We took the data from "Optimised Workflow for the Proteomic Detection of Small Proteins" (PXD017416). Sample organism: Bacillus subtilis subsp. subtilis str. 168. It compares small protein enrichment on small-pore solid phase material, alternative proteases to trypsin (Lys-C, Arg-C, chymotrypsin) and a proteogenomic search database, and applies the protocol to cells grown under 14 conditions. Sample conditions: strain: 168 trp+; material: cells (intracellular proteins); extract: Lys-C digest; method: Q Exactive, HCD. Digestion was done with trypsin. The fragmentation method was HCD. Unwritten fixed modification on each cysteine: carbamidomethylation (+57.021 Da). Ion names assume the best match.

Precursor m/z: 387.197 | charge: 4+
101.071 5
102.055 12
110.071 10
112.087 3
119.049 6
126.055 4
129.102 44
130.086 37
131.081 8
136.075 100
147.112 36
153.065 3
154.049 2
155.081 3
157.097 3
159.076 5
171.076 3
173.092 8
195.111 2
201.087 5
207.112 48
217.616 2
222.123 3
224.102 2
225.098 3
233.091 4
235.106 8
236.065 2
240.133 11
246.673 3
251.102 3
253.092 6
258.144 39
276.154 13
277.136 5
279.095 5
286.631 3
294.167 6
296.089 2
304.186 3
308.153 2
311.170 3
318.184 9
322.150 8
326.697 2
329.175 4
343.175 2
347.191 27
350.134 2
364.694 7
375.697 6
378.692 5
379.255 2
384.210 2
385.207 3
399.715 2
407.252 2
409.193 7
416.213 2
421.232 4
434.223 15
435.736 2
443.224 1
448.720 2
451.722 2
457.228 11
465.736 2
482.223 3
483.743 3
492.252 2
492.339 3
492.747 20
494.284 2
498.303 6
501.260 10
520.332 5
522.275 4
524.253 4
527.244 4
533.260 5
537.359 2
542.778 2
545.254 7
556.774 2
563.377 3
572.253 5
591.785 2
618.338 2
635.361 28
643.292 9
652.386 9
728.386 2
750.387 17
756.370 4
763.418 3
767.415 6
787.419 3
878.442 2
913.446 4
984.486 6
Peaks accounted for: 147.11 y1 +K; 276.15 y2 +E; 347.19 y3 +A; 434.22 y4 +S; 217.62 y4^2+; 235.11 b2 +AY; 350.13 b3 +D; 643.29 b5 +HR; 322.15 b5^2+; 756.37 b6 +I; 378.69 b6^2+; 984.49 b8 +LD; 492.75 b8^2+; 556.77 b9^2+ +Q; 129.10 y1-H2O; 130.09 y1-NH3; 258.14 y2-H2O; 416.21 y4-H2O; 545.25 y5-NH3; 483.74 b8-H2O^2+; 591.79 b10-NH3^2+; 207.11 a2; 728.39 a6; 131.08 internal SA-CO; 159.08 internal SA; 173.09 internal AE-CO; 201.09 internal AE; 225.10 internal DH-CO; 251.10 internal YD-CO; 253.09 internal DH; 279.10 internal YD; 294.17 internal HR; 407.25 internal HRI; 409.19 internal DHR; 498.30 internal RILD; 520.33 internal HRIL; 522.28 internal DHRI; 572.25 internal YDHR; 101.07 immonium Q; 102.06 immonium E; 110.07 immonium H; 112.09 immonium R-NH3; 136.08 immonium Y
What it could be:
1. AYDHRILDQSAEK | very strong
Chemical formula: C66H104N20O23; Cleavages seen: 9 of 12; Residues whose order the peaks leave open: A1-Y2, H4-R5, L7-D8